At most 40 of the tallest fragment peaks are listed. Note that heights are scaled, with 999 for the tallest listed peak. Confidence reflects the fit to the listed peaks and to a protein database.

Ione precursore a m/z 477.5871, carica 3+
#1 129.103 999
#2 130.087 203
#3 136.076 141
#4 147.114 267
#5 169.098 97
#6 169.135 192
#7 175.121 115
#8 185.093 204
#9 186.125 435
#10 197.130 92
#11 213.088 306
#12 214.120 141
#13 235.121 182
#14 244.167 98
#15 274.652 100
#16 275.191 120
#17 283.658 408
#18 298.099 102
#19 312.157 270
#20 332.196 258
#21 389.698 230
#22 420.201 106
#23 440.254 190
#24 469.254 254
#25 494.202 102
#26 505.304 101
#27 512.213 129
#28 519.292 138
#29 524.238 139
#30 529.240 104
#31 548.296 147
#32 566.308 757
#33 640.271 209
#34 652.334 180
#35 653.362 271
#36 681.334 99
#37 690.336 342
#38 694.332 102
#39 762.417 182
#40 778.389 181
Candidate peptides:
1. NVKPVDPDPHGQK, very high
Elemental formula: C62H99N19O20; Calculated monoisotopic mass: 1429.7314 Da; Error: +5.6 ppm; Matched intensity: 71%; Cleavages seen: 7 of 12; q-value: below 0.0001; Residues the ladder does not order: N1-V2, K3-D6, G11-Q12
Ion assignments: y(1)-H2O 129.103, y(5) 566.308, a(2) 186.125, y(5)++ 283.658, DP internal 213.088, b(6) 653.362, PVD internal 312.157, y(1) 147.114, y(3) 332.196, y(4) 469.254, y(7)++ 389.698, DP-CO internal 185.093, y(1)-NH3 130.087, PV-CO internal 169.135, KPVD internal 440.254, PH internal 235.121, y(7) 778.389, b(2) 214.120, PVDPD internal 524.238, PHGQ internal 420.201, y(6) 681.334, PV internal 197.130

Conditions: The sample originates from Arabidopsis thaliana. Conditions of this sample: strain: Col-0; genotype: wild type; material: seedlings (cotyledons); treatment: lincomycin; time: 6 days after sowing; extract: soluble protein fraction. Digestion was done with trypsin. Measurements were performed with Q Exactive as the instrument.